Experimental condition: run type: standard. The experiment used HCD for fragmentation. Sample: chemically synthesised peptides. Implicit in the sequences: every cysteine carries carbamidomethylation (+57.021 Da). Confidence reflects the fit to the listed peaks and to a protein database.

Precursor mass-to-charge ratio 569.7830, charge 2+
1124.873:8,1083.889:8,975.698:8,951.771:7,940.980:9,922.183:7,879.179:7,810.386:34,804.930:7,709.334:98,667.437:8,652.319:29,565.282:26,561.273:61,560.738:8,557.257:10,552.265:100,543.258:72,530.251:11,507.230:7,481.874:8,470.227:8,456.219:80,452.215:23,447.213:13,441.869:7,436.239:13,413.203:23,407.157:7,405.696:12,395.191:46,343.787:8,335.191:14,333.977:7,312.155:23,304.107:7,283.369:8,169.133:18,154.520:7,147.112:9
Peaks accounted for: 709.33 -> y7, 456.22 -> y9^2, 561.27 -> precursor-NH3^2, 810.39 -> y8, 652.32 -> y6, 565.28 -> y5, 413.20 -> b4-NH3, 312.16 -> b3-NH3, 335.19 -> y3, 447.21 -> y9-H2O^2, 436.24 -> y4, 405.70 -> y8^2, 557.26 -> b6-NH3, 147.11 -> y1, 470.23 -> b5-NH3
What it could be:
* QVTTGSETSTK - 99%
Molecular formula: C45H79N13O21; Theoretical neutral mass: 1137.5513 Da; Precursor mass error: +0.1 ppm; Intensity explained: 52%